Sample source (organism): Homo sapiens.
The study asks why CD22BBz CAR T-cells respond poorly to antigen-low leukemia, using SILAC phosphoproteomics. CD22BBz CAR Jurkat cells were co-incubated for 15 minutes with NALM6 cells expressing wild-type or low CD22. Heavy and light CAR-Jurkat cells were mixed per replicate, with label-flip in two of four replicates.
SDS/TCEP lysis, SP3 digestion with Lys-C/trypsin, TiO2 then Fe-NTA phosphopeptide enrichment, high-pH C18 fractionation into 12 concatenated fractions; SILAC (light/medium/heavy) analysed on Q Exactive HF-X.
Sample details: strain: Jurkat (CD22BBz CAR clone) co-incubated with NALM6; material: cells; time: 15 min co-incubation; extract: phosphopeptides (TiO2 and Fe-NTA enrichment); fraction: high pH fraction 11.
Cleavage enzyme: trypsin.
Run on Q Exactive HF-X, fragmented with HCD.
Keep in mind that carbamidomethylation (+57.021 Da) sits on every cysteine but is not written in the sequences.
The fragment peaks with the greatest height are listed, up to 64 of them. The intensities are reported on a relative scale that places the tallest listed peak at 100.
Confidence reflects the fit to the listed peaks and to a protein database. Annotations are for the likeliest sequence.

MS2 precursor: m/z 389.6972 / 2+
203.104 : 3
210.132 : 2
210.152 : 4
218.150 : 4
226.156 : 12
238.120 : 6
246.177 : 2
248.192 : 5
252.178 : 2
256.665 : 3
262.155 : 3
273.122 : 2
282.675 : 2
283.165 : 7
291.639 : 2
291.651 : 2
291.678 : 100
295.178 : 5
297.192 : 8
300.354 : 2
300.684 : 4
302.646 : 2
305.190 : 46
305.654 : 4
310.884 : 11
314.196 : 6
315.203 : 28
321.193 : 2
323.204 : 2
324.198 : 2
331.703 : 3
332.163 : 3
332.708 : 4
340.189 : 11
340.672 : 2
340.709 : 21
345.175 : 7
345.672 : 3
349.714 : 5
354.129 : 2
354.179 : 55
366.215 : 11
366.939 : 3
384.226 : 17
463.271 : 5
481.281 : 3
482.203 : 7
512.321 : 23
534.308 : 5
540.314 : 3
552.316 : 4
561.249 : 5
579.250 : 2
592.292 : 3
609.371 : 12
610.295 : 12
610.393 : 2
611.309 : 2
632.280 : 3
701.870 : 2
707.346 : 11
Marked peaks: 218.150 (y2), 315.203 (y3), 482.203 (y4), 610.295 (y5), 305.654 (y5^2), 707.346 (y6), 354.179 (y6^2), 297.192 (b3), 561.249 (b5), 632.280 (b6), 384.226 (y4-98), 512.321 (y5-98), 592.292 (y5-18), 256.665 (y5-98^2), 609.371 (y6-98), 305.190 (y6-98^2), 345.175 (y6-18^2), 366.215 (b4-98), 463.271 (b5-98), 534.308 (b6-98), 340.709 (parent-98^2), 226.156 (internal PK)
Match: APKS(ph)PAK
Conf.: 0.99
Theoretical neutral mass: 777.3786 Da
Cleavages seen: 6 of 6
From protein: Histone H1.4 (H1-4, P10412)
Position in protein: 184-190